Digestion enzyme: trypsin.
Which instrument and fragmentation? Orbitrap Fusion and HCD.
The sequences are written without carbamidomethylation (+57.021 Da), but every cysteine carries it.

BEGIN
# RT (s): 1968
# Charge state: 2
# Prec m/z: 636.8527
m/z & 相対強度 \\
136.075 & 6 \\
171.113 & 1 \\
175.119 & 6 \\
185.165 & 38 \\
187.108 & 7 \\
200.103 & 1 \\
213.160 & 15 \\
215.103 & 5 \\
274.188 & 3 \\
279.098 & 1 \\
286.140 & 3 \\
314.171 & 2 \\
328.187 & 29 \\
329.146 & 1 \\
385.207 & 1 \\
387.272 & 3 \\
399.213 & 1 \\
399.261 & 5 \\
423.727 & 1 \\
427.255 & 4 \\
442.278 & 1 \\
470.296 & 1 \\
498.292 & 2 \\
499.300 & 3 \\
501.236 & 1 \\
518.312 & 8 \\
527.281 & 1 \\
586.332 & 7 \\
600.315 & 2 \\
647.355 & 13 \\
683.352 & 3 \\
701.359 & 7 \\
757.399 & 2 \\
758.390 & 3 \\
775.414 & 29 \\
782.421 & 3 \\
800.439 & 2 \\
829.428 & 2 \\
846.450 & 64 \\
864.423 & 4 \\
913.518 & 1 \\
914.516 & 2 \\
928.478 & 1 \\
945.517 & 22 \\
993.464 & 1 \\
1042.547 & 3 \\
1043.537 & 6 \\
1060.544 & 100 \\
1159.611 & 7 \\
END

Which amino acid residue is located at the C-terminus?
R = arginine.

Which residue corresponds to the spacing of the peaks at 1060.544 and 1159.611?
The match is valine (V): gap 99.067, residue mass 99.068.

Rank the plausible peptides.
LVDVAQEMIVR - 99%

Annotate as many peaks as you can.
- y1, 175.12
- y2, 274.19
- y3, 387.27
- y4, 518.31
- y5, 647.36
- y6, 775.41
- y7, 846.45
- y7^2, 423.73
- y8, 945.52
- y9, 1060.54
- y10, 1159.61
- b2, 213.16
- b3, 328.19
- b4, 427.26
- b5, 498.29
- y6-H2O, 757.40
- y6-NH3, 758.39
- y7-NH3, 829.43
- a2, 185.17
- a4, 399.26
- a5, 470.30
- int. VA, 171.11
- int. VD-CO, 187.11
- int. AQ, 200.10
- int. VD, 215.10
- int. DVA, 286.14
- int. VDV, 314.17
- int. AQE, 329.15
- int. VDVA, 385.21
Probably co-isolated: TYVHVTVLEYDSGGPLR, 3+, precursor 635.99. Ions: y4 442.28, y5 499.30, y6 586.33, b5 600.32, b6 701.36, y8 864.42, b8 913.52, y9 993.46